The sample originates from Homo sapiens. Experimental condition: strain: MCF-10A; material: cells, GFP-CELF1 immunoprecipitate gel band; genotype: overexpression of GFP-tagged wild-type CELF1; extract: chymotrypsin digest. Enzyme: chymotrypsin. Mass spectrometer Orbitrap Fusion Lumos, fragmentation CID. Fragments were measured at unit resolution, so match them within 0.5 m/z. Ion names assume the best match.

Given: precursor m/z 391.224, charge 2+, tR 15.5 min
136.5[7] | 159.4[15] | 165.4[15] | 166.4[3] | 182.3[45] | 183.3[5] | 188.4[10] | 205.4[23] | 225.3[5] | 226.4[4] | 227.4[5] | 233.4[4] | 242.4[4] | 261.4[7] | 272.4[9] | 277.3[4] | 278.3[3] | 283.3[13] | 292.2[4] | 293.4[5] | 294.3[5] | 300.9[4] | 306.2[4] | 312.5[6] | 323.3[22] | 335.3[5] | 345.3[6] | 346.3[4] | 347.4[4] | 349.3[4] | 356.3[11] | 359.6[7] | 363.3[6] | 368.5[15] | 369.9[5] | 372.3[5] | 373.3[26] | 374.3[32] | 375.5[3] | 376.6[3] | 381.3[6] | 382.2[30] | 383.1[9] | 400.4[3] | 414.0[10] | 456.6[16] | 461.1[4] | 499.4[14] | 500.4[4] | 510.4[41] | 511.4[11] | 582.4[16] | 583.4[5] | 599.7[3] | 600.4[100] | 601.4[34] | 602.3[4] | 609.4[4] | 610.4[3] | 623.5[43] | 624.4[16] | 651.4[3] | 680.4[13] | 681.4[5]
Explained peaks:
  182.3 y1 +Y
  283.3 y2 +T
  510.4 y4 +KV
  623.5 y5 +I
  680.4 y6 +G
  159.4 b2 +TG
  272.4 b3 +I
  400.4 b4 +K
  499.4 b5 +V
  600.4 b6 +T
  582.4 b6-H2O
  500.4 b5 iso1
  511.4 y4 iso1
  601.4 b6 iso1
  624.4 y5 iso1
  681.4 y6 iso1
Best match: TGIKVTY
Certainty: very high
Next best: none
PTMs: none | Chemical formula: C36H60N8O11 | Theoretical neutral mass: 780.4382 Da | Matched intensity: 50% | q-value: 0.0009 | Neutral mass: 780.433 Da | Residues the ladder does not order: none